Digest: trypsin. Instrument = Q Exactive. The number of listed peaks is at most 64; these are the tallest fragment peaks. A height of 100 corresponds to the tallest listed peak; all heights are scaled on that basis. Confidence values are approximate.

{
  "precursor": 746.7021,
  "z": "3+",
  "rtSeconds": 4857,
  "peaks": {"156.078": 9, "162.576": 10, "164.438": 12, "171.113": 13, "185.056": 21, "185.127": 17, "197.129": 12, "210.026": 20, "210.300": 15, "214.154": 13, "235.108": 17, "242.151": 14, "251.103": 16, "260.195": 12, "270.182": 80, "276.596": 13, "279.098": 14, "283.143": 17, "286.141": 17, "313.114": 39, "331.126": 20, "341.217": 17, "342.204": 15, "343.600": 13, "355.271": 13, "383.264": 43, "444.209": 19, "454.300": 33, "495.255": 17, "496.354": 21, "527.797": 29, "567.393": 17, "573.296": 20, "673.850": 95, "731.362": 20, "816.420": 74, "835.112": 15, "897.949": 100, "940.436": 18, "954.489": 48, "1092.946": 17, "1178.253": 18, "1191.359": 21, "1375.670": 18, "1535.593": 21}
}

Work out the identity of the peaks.
185.127 (y1); 242.151 (y2); 573.296 (y5); 527.797 (y9²⁺); 673.850 (y11²⁺); 731.362 (y12²⁺); 816.420 (y14²⁺); 897.949 (y15²⁺); 954.489 (y16²⁺); 331.126 (b3); 444.209 (b4); 185.056 (b2-H2O); 313.114 (b3-H2O); 171.113 (int. AV); 235.108 (int. YA); 251.103 (int. DY-CO); 279.098 (int. DY); 286.141 (int. AVD)

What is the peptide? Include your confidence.
1) DSQLYAVDYETLTR(+10.01)PFSGR(+10.01), probability 99%

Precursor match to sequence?
The calculated value is m/z 746.7029, and the resulting error is -1.0 ppm.